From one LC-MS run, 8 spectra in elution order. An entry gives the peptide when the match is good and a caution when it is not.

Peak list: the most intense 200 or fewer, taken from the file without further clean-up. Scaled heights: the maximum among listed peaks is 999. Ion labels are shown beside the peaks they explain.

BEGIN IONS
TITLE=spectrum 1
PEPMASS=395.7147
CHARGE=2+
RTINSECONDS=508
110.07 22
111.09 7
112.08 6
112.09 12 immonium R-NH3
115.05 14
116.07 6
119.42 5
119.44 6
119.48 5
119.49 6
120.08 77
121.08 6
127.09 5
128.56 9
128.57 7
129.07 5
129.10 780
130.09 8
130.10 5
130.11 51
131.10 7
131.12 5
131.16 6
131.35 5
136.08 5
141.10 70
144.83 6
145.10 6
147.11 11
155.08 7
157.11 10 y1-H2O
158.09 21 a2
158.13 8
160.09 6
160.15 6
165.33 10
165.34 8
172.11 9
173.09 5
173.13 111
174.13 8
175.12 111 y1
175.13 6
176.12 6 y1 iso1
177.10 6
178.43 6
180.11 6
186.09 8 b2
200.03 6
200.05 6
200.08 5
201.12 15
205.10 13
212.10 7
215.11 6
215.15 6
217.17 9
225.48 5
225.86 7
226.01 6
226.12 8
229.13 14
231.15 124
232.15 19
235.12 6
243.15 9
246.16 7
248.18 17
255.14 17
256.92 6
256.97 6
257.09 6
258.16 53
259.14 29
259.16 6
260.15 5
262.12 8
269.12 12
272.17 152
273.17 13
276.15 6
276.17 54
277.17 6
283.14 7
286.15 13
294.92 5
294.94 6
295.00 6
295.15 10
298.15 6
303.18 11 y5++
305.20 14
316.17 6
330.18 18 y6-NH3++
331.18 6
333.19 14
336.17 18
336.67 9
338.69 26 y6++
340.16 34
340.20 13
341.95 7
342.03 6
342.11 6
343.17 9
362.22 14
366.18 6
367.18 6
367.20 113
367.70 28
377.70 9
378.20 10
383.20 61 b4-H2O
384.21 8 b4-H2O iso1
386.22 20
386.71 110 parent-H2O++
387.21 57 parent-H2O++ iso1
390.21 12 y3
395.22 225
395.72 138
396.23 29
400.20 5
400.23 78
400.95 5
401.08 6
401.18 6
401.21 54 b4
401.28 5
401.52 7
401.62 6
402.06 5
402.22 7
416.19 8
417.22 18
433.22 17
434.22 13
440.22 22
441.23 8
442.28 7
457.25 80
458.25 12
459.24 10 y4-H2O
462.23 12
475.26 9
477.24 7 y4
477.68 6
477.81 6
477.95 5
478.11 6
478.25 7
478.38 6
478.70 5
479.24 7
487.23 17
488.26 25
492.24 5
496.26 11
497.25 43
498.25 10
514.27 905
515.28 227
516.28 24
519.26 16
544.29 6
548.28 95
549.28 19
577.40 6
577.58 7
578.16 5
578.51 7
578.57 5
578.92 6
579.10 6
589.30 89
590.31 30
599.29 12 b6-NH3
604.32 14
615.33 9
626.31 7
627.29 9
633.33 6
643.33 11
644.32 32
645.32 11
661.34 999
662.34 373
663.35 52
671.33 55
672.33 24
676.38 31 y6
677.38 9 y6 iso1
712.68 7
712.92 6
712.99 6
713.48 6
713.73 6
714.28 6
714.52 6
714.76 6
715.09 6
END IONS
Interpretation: NAKSTNR, very weak; else TVGFNPR, very weak

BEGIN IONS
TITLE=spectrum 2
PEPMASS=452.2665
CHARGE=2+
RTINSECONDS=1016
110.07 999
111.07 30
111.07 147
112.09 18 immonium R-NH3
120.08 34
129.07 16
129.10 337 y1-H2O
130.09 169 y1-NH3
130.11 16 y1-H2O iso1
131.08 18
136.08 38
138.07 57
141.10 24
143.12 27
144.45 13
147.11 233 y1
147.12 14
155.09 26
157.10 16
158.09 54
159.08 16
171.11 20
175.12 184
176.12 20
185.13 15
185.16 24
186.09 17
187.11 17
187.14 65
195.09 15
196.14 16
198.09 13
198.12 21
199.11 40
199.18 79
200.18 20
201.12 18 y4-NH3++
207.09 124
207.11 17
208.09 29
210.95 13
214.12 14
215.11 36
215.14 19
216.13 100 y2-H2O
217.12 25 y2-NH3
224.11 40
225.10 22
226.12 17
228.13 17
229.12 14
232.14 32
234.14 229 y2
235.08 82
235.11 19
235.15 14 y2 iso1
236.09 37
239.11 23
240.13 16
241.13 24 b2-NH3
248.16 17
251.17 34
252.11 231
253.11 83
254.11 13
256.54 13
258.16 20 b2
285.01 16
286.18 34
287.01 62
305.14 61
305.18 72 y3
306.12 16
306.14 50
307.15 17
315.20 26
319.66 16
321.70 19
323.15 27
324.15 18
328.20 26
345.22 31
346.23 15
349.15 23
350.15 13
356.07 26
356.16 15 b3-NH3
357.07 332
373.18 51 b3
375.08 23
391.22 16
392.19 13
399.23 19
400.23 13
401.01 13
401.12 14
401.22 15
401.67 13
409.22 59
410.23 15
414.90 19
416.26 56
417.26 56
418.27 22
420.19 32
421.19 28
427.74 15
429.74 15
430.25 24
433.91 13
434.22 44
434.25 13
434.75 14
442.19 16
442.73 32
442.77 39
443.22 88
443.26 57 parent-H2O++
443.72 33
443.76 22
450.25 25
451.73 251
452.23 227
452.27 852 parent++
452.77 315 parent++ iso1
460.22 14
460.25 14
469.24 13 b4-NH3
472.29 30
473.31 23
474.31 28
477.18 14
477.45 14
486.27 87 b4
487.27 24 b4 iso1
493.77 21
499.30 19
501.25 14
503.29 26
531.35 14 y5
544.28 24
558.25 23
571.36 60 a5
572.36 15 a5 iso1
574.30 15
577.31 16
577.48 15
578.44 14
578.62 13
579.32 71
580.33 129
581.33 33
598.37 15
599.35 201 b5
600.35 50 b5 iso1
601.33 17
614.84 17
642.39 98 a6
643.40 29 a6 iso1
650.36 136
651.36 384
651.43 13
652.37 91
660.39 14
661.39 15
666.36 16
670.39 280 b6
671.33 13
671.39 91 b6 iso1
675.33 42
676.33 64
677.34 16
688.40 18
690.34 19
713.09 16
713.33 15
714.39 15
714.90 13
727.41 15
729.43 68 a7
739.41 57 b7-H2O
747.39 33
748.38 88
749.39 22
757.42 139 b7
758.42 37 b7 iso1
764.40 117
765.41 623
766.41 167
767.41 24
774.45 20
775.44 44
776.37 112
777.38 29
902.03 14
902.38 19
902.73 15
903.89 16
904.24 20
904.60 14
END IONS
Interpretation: TRDLLASK, strong
PTMs: none; Elemental formula: C38H70N12O13; Precursor mass error: -0.1 ppm; Organism: Phaffia rhodozyma
Probable second peptide in the scan: HNAYAIGR (2+), giving y1 175.12, y2 232.14, b2 252.11, b3 323.15, y3 345.22, y4 416.26, y5 579.32, y6 650.36, y7 764.40

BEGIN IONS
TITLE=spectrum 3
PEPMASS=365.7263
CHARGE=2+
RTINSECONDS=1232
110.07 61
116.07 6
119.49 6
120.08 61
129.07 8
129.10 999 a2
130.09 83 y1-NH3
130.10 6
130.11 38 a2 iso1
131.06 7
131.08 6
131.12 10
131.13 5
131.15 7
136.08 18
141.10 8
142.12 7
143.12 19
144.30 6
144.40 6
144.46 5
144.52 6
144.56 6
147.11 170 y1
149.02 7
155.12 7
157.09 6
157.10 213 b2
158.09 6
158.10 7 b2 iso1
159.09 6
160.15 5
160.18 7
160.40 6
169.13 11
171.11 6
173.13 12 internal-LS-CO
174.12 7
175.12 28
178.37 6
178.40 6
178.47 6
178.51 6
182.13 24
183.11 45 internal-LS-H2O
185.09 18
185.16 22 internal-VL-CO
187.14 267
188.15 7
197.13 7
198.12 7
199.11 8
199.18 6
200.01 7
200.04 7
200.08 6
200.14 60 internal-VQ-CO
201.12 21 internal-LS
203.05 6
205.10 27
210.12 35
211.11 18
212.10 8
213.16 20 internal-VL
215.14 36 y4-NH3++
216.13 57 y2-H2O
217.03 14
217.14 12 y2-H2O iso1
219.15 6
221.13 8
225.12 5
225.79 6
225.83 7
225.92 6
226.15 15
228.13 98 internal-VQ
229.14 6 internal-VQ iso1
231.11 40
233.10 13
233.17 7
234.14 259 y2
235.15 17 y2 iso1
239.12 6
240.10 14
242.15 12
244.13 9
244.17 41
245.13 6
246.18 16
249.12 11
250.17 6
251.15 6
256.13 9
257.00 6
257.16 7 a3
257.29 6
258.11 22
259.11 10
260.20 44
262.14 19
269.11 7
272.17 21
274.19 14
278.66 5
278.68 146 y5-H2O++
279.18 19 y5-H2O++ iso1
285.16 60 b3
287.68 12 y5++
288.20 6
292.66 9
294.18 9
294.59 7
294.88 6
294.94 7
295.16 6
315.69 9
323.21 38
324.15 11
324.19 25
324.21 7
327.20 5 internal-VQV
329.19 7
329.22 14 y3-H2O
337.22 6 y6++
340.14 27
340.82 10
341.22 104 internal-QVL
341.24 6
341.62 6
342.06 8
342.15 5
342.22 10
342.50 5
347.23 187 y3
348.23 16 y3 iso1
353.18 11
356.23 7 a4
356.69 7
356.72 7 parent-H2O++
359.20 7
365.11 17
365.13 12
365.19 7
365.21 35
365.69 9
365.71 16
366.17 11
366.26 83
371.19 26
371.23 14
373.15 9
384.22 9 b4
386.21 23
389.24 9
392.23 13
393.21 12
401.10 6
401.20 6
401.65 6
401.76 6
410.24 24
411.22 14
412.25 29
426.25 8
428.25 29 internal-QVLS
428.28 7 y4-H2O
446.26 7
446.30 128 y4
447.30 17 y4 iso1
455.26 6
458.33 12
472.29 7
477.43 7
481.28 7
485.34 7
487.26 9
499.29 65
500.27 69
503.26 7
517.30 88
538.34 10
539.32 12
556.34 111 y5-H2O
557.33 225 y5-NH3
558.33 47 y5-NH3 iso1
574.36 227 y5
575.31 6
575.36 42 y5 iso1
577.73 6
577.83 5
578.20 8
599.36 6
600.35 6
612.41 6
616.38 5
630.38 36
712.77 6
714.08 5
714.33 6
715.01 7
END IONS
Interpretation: GVQVLSK, strong
PTMs: none; Elemental formula: C32H59N9O10; Precursor mass error: -0.6 ppm

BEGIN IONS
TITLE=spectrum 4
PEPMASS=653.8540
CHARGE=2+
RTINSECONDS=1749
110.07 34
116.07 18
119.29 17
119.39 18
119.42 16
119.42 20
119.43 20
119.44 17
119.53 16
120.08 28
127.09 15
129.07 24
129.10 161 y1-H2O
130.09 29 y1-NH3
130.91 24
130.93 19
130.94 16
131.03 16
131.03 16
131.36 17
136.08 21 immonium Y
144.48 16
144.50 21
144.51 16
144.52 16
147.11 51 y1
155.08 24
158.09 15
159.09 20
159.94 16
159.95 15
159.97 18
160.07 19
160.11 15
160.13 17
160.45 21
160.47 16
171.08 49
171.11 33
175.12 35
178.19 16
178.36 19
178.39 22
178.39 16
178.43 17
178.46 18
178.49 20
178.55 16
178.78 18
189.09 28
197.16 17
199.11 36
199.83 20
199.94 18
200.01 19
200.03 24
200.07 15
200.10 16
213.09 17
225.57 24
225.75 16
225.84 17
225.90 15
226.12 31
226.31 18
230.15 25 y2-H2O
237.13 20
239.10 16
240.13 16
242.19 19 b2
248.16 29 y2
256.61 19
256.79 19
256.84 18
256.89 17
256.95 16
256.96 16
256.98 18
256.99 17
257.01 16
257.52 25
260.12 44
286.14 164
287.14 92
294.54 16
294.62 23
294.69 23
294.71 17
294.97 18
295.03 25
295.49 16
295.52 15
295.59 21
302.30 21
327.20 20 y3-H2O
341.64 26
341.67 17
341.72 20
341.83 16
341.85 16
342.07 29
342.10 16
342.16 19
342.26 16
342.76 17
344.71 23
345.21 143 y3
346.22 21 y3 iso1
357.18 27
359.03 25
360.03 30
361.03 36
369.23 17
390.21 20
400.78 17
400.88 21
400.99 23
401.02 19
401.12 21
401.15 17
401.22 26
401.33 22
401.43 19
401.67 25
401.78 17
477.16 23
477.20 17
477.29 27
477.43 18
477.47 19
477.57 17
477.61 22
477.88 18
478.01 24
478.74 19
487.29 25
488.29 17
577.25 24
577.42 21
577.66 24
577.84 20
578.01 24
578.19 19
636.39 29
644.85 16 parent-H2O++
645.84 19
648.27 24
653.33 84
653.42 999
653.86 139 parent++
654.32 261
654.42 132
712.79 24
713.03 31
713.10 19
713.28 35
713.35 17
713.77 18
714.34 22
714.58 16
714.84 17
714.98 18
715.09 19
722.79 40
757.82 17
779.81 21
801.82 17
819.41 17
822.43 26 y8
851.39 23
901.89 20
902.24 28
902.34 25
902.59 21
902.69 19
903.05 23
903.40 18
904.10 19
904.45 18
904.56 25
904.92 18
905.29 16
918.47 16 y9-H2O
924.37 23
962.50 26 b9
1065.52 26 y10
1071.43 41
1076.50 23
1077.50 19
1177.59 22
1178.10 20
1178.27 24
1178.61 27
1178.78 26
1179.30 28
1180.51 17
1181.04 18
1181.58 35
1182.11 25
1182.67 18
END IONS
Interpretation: KLENGYASVPTK, strong
PTMs: none; Elemental formula: C58H95N15O19; Precursor mass error: +0.4 ppm; Organism: Phaffia rhodozyma

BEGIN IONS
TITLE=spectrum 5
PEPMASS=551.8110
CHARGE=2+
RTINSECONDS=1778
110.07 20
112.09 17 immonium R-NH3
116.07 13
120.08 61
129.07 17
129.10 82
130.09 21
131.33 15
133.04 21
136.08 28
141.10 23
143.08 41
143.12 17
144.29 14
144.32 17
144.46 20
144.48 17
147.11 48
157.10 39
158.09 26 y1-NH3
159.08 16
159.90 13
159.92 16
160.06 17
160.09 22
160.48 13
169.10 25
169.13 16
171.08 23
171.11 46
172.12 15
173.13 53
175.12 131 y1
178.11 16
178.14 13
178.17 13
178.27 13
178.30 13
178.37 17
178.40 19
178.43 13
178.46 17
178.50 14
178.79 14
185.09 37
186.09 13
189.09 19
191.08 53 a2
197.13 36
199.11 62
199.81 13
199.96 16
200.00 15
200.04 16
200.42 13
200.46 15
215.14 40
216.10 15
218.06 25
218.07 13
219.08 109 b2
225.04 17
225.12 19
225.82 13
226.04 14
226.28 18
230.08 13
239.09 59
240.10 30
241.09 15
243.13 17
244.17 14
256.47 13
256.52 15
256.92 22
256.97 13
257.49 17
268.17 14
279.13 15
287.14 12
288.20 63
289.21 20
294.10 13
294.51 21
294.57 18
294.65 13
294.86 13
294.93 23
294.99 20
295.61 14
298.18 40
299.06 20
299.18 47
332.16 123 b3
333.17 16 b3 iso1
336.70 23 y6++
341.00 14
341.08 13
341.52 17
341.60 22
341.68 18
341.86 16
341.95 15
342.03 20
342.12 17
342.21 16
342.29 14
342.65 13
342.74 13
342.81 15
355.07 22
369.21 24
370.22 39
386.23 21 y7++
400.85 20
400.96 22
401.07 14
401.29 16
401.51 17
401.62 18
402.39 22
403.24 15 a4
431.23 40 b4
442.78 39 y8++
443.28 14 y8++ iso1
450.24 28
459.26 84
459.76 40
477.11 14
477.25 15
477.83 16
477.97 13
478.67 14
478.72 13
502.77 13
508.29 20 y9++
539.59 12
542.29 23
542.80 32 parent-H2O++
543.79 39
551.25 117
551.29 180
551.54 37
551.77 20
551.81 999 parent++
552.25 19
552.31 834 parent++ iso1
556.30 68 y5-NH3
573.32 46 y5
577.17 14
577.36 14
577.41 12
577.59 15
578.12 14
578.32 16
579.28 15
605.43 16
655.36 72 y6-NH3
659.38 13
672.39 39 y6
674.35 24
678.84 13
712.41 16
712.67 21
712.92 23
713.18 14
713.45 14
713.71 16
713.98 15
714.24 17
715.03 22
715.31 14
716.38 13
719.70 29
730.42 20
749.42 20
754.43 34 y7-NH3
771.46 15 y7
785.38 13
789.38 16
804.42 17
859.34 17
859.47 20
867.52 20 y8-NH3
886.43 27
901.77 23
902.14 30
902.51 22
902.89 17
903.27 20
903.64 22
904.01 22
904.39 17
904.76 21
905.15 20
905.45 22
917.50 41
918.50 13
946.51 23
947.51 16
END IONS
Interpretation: SMLVVGANRR, strong
PTMs: none; Elemental formula: C45H83N17O13S; Precursor mass error: -0.2 ppm; Organism: Phaffia rhodozyma

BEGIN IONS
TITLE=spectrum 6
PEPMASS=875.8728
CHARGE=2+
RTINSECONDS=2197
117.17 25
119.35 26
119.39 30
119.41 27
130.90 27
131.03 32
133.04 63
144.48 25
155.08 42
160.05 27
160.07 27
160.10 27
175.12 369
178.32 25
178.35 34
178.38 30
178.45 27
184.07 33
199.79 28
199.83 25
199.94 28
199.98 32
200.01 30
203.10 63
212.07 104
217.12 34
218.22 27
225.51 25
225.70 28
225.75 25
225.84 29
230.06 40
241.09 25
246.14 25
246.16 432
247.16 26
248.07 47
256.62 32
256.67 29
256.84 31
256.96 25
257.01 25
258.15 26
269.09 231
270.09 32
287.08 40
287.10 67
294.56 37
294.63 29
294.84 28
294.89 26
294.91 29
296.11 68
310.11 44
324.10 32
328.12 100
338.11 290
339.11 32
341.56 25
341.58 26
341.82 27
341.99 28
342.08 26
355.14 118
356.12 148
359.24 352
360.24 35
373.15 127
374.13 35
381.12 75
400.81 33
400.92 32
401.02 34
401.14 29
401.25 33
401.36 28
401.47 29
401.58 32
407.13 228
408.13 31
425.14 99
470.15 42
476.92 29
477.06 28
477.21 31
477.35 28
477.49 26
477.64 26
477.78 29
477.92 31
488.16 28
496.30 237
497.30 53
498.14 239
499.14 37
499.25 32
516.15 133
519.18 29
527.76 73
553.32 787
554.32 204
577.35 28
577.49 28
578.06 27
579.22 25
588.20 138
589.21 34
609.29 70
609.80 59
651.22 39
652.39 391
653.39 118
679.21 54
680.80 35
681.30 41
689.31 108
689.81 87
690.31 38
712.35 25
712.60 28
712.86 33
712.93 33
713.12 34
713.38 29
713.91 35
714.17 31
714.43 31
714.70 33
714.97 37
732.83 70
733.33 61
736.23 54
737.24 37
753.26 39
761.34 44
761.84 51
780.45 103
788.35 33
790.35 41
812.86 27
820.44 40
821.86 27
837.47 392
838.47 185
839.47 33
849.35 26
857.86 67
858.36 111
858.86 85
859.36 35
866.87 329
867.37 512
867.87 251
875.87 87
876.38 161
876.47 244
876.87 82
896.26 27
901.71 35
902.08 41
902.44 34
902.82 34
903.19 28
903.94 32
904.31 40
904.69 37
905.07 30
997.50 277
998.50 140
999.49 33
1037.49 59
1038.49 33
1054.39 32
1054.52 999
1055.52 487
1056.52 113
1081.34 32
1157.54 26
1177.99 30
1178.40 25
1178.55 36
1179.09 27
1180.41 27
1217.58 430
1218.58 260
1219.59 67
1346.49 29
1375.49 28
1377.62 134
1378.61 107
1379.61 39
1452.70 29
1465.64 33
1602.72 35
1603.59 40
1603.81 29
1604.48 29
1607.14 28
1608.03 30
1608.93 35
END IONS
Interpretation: none found

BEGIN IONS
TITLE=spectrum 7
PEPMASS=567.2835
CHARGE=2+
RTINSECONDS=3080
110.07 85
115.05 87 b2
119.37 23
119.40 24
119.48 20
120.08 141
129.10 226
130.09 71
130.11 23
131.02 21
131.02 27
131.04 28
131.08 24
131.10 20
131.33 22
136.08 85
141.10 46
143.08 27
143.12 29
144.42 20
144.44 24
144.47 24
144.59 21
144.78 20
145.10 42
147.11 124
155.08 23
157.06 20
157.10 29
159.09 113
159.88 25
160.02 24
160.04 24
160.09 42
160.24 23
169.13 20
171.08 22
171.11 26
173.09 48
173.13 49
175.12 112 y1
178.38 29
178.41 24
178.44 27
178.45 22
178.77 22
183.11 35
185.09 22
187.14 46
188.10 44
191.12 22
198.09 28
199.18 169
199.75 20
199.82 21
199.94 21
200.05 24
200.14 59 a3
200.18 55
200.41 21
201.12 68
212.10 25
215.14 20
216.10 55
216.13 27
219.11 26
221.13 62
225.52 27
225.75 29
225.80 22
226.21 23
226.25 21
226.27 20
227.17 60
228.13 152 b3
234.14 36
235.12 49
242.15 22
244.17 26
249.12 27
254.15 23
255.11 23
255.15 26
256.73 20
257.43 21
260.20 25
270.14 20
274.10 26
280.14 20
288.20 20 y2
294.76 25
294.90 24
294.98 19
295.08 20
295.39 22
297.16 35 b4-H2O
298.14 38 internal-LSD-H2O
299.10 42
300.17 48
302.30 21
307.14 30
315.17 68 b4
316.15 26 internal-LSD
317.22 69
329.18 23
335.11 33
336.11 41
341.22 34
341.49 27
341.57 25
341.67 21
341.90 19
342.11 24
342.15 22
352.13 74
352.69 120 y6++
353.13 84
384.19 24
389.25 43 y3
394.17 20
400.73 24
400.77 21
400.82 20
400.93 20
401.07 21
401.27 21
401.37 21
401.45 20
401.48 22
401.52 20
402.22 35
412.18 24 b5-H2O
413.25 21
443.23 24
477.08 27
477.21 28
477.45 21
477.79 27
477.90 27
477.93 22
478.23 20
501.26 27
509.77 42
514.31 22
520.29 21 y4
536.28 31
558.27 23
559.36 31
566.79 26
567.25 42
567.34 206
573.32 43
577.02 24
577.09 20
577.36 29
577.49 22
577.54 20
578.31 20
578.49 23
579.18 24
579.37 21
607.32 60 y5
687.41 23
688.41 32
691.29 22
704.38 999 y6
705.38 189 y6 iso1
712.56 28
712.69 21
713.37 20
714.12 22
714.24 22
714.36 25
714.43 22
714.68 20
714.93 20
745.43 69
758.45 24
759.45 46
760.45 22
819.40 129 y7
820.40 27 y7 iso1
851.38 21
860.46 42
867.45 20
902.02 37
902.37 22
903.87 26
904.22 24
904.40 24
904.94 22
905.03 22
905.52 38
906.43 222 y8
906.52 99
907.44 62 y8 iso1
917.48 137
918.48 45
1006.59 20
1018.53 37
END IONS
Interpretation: GGLSDPSMTIR, strong
PTMs: none; Elemental formula: C46H80N14O17S; Precursor mass error: -1.9 ppm; Organism: Phaffia rhodozyma

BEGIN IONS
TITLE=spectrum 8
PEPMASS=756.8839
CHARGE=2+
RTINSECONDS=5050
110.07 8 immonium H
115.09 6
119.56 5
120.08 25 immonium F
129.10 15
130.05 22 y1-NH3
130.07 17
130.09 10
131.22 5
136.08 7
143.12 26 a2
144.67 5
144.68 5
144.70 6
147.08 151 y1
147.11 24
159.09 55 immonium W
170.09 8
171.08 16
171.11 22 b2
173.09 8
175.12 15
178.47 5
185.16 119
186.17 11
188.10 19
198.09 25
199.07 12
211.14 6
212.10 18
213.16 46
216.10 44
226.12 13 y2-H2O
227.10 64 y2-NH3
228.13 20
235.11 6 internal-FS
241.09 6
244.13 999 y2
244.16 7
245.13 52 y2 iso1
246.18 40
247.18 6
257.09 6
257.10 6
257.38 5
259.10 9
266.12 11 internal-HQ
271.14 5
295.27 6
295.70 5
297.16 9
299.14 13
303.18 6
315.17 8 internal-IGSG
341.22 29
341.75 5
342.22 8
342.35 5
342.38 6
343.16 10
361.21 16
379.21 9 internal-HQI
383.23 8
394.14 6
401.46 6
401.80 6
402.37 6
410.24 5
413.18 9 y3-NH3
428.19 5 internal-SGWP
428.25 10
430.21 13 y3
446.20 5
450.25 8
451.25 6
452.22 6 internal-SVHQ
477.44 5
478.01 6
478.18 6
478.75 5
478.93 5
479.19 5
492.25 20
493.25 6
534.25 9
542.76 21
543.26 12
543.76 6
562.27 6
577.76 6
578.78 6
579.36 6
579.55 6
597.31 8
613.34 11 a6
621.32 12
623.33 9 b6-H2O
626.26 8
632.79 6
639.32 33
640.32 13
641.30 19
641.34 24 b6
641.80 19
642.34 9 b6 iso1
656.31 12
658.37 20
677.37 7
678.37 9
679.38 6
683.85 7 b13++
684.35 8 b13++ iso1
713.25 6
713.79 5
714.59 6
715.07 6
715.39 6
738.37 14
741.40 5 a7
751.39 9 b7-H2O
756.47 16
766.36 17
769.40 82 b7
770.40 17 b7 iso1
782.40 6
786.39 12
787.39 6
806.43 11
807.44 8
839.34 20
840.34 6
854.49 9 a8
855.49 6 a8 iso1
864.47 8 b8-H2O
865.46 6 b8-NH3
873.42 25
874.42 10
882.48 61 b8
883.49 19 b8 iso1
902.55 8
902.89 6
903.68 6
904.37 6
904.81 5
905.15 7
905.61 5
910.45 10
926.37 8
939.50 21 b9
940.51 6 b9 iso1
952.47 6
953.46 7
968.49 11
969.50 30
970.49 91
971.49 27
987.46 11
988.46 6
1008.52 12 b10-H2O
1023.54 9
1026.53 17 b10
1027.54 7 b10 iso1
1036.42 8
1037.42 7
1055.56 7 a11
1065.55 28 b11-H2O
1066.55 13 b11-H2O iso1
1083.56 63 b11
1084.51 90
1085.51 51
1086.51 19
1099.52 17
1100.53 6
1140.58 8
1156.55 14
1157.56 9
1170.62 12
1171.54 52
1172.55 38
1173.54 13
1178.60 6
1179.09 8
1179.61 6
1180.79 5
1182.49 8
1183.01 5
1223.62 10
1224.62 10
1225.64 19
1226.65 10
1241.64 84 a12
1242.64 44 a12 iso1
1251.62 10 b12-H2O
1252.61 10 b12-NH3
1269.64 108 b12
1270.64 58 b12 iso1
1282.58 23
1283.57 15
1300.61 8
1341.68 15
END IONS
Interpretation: IGFSVHQIGSGWPQ, very strong
PTMs: none; Elemental formula: C70H101N19O19; Precursor mass error: +0.7 ppm; Organism: Phaffia rhodozyma

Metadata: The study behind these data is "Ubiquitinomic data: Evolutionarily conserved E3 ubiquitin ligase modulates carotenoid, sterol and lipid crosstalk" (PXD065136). Sample organism: Phaffia rhodozyma. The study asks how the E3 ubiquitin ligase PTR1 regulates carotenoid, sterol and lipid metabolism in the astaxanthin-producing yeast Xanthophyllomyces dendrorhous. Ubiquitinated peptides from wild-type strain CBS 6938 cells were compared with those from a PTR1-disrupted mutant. Recorded for this sample: strain: CBS 6938; material: cells; time: 12 h culture; extract: K-ε-GG ubiquitin remnant peptide enrichment. Peptides were generated by digestion with trypsin. Tandem mass spectra were obtained on Q Exactive HF-X by means of HCD fragmentation.